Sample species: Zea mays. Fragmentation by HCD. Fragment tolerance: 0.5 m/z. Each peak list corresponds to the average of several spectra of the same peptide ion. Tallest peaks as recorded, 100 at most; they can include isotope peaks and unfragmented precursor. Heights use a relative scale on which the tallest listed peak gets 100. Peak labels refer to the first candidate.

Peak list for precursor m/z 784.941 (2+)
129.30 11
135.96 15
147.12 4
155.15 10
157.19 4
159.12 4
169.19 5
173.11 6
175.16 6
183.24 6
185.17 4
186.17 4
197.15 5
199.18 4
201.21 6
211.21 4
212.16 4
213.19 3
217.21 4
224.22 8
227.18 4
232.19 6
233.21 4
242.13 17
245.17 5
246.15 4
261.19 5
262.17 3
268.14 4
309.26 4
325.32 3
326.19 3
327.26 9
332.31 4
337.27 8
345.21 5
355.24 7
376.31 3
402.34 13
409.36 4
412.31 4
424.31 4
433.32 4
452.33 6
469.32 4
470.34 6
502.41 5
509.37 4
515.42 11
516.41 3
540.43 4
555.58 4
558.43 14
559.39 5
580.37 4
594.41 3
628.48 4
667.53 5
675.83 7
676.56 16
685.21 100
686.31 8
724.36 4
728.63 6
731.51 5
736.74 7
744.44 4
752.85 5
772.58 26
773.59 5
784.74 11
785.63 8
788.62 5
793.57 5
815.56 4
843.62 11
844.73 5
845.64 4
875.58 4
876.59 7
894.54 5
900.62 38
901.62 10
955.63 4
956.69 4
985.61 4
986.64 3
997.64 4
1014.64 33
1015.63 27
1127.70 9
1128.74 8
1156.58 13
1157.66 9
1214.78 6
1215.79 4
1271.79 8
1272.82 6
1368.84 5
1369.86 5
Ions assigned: y1-H2O at 157.19 | y1 at 175.16 | b2-H2O at 183.24 | b2 at 201.21 | y2 at 232.19 | a4 or y3-H2O at 327.26 | b4-H2O at 337.27 | y3 at 345.21 | b4 at 355.24 | y4 at 402.34 | b5-H2O at 424.31 | y5 at 515.42 | y5 iso1 at 516.41 | y6 at 628.48 | y7-H2O at 667.53 | y15 2+ at 685.21 | y8 at 772.58 | y8 iso1 at 773.59 | y9 at 843.62 | y9 iso1 at 844.73 | y10 at 900.62 | y10 iso1 at 901.62 | y11-NH3 at 997.64 | y11 at 1014.64 | y11 iso1 at 1015.63 | y12 at 1127.70 | y12 iso1 at 1128.74 | y13 at 1214.78 | y13 iso1 at 1215.79 | y14 at 1271.79 | y14 iso1 at 1272.82 | y15 at 1368.84 | y15 iso1 at 1369.86
Possible peptides:
  LSPGSLNGASGIIGLGR (0.99)
Mods: none; Elemental formula: C67H117N21O22; Residues the ladder does not order: L1-S2, S10-G11